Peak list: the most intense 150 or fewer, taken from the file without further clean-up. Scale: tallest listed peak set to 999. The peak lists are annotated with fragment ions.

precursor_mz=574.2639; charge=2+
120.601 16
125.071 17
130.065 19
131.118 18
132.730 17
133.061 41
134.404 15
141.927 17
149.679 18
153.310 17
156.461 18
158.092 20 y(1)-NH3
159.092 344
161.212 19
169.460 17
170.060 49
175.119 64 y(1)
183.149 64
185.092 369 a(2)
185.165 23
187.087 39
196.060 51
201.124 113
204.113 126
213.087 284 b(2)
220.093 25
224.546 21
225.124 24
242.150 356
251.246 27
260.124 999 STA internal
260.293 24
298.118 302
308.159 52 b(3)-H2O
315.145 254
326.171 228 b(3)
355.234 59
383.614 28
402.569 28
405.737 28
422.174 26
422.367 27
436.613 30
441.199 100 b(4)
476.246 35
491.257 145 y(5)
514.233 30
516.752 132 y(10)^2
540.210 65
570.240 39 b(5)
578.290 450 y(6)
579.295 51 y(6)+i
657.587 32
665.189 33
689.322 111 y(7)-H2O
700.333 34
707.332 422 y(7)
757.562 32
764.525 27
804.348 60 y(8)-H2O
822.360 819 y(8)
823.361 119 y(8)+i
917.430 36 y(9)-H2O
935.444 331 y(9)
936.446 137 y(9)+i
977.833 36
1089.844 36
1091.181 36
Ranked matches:
* DPLDESGSTAR (confidence 0.99)
Elemental formula: C45H74N14O21
Calculated mass: 1146.5153 Da
Backbone bonds with an ion: 7 of 10
Protein: Mg-protoporphyrin IX chelatase (THSYN_32265, A0A2K8UJ26)
Location: 321-331
Organism: Candidatus Thiodictyon
Observed mass: 1146.513 Da
Order not shown by the fragments: G7-A10

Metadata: The sample under study is from Candidatus Thiodictyon syntrophicum str. Cad16. Recorded for this sample: strain: Cad16T; genome: GCA_002813775.1; material: cells from in situ dialysis bag culture; medium: autotrophic Pfennig's medium II; setting: Lake Cadagno chemocline, in situ. Peptides were generated by digestion with trypsin. Measured on Q Exactive (HCD).